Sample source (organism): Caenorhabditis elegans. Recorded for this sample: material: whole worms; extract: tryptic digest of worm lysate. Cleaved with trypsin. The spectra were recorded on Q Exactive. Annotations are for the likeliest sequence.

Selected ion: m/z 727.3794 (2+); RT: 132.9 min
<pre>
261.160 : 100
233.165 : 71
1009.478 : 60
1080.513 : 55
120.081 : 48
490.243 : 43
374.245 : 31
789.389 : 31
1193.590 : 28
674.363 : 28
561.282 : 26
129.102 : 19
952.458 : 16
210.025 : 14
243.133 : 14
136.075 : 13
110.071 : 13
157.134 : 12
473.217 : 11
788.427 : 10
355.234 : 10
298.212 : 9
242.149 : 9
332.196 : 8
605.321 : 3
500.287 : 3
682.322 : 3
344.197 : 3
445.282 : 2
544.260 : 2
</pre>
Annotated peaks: 120.08 = Imm-F | 136.08 = Imm-Y | 233.17 = a_2 | 242.15 = internal LAG | 261.16 = b_2 | 332.20 = internal FLA | 374.25 = b_3 | 445.28 = b_4 | 473.22 = y_4-17 | 490.24 = y_4 | 544.26 = y_5-17 | 561.28 = y_5 | 674.36 = y_6 | 789.39 = y_7 | 952.46 = y_8 | 1009.48 = y_9 | 1080.51 = y_10 | 1193.59 = y_11
Candidate sequences:
1) LFLAGYDLAPSMR (firm)
Modifications: none
Calculated monoisotopic mass: 1452.7435 Da
Matched intensity: 84%
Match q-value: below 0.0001
From protein: Vacuolar protein sorting-associated protein 26 (vps-26, O01258)
Position in protein: 249-261
Neutral mass: 1452.744 Da
Order not shown by the fragments: L1-F2, P10-R13